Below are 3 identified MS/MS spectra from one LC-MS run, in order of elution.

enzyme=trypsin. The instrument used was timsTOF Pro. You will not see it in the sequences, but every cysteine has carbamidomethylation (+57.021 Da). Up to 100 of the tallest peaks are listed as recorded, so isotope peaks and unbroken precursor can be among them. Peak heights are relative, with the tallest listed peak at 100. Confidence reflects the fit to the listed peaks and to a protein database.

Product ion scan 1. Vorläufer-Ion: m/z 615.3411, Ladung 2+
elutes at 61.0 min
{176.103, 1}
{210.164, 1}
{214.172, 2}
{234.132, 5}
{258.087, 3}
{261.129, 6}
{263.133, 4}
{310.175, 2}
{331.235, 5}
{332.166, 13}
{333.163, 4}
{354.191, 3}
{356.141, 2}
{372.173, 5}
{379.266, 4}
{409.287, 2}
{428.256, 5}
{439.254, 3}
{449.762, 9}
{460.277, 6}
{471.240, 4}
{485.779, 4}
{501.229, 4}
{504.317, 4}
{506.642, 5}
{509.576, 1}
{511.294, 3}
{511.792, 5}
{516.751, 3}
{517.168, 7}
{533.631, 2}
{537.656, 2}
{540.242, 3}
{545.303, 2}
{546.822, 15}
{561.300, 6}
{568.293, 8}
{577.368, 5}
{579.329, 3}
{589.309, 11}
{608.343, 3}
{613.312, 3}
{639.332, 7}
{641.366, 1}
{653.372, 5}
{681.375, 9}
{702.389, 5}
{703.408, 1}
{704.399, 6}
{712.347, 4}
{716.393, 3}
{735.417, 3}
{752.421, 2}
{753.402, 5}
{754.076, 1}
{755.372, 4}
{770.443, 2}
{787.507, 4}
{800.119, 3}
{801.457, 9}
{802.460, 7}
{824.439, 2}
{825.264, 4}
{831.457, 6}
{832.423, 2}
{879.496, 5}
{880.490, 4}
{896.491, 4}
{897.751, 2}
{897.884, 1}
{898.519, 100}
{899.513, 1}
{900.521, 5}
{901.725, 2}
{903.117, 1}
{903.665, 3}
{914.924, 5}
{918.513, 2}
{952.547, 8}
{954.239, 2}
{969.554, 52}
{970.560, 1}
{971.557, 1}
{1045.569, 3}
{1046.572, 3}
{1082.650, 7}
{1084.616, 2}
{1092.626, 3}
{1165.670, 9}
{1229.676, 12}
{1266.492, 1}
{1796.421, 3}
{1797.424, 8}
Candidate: M[Oxidation]IAPVLEEIAK
Match probability: 0.99
Mods: oxidation on M1 | Intensity explained: 54% | Stretches of unproven order: I9-K11
Annotation: 261.129 = b2, 331.235 = y3, 332.166 = b3, 372.173 = internal-LEE, 439.254 = internal-PVLE, 449.762 = y8++, 460.277 = y4, 471.240 = internal-VLEE, 568.293 = internal-PVLEE, 577.368 = b6-CH4SO, 589.309 = y5, 641.366 = b6, 681.375 = internal-PVLEEI, 702.389 = y6, 801.457 = y7, 802.460 = y7 iso1, 898.519 = y8, 952.547 = y9-NH3, 969.554 = y9, 970.560 = y9 iso1, 1082.650 = y10, 1229.676 = p

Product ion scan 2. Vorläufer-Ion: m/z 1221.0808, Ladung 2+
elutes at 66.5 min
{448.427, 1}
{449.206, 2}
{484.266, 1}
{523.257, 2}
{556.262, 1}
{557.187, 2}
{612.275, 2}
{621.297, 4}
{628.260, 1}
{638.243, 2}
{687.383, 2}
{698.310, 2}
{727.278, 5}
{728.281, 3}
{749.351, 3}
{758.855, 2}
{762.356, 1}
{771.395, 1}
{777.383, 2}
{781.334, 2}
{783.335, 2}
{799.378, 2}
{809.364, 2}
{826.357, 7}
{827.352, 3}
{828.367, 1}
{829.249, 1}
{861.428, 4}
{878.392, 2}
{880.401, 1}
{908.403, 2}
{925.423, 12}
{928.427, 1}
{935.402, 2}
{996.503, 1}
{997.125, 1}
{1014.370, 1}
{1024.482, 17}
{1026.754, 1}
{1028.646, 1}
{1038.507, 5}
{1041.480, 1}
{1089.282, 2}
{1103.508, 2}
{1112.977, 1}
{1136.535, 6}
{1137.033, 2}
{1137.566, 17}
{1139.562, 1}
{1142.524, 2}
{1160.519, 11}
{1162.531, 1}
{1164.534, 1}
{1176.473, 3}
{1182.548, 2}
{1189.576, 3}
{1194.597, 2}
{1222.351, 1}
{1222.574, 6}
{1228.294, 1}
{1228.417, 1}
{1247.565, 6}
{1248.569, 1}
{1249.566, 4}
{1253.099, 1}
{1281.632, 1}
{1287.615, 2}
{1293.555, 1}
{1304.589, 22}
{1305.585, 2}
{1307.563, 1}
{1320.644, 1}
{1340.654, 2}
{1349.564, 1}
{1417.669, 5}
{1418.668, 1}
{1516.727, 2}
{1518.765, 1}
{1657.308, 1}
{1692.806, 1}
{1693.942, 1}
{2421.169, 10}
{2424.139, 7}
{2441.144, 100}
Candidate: AVYDYDVVVIGSGPAGEGAAM[Oxidation]NAAK
Match probability: 0.99
Mods: oxidation on M21 | Intensity explained: 70% | Stretches of unproven order: A1-D4, P14-A15, G18-A19, A20-K25
Annotation: 449.206 = b4, 557.187 = internal-YDYD, 612.275 = b5, 621.297 = y6, 727.278 = b6, 728.281 = b6 iso1, 749.351 = y8, 758.855 = y17++, 826.357 = b7, 878.392 = y9, 925.423 = b8, 935.402 = y10, 996.503 = a9, 1024.482 = b9, 1103.508 = y12, 1137.566 = b10, 1142.524 = y13-H2O, 1160.519 = y13, 1194.597 = b11, 1247.565 = y14, 1248.569 = y14 iso1, 1281.632 = b12, 1304.589 = y15, 1305.585 = y15 iso1, 1320.644 = b13-H2O, 1417.669 = y16, 1418.668 = y16 iso1, 1516.727 = y17, 1692.806 = b17, 2441.144 = p

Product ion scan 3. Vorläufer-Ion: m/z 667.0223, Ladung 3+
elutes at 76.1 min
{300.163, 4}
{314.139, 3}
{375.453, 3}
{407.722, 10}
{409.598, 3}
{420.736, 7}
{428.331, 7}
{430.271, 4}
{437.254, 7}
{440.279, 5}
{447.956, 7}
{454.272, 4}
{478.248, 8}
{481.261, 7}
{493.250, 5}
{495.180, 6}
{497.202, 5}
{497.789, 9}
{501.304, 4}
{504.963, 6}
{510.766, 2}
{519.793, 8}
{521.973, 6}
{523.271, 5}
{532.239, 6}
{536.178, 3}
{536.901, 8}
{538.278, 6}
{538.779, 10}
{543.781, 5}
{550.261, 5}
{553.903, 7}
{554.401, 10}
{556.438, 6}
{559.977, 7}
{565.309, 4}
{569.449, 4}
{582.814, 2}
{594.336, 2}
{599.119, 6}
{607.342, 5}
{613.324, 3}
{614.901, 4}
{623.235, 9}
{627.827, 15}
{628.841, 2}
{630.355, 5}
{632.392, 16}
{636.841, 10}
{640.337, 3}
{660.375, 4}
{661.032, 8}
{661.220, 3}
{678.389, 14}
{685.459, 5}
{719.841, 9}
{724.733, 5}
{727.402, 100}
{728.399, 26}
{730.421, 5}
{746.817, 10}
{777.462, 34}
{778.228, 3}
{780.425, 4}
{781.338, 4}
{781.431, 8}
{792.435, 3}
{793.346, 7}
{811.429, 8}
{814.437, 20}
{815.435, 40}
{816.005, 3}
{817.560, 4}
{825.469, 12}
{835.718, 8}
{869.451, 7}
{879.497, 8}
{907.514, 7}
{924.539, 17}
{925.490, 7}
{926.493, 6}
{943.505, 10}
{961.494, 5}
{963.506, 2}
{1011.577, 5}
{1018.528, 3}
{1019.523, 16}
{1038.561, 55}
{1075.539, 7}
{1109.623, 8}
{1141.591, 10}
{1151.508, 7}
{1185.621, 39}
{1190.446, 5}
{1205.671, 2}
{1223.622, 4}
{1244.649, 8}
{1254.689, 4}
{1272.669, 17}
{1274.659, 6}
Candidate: IGAVHSIVFGGFSPEALAAR
Match probability: 0.99
Mods: none | Intensity explained: 48% | Stretches of unproven order: G2-S6, L17-R20
Annotation: 300.163 = y3-NH3, 407.722 = y8++, 430.271 = y4, 481.261 = y9++, 501.304 = y5, 519.793 = b11++, 538.278 = y11++, 565.309 = b6, 613.324 = y6-NH3, 627.827 = b13-H2O++, 630.355 = y6, 636.841 = b13++, 660.375 = b7-H2O, 661.032 = p-H2O+++, 678.389 = b7, 727.402 = y7, 728.399 = y7 iso1, 777.462 = b8, 814.437 = y8, 924.539 = b9, 943.505 = y19++, 961.494 = y9, 1018.528 = y10, 1038.561 = b11, 1075.539 = y11, 1185.621 = b12, 1272.669 = b13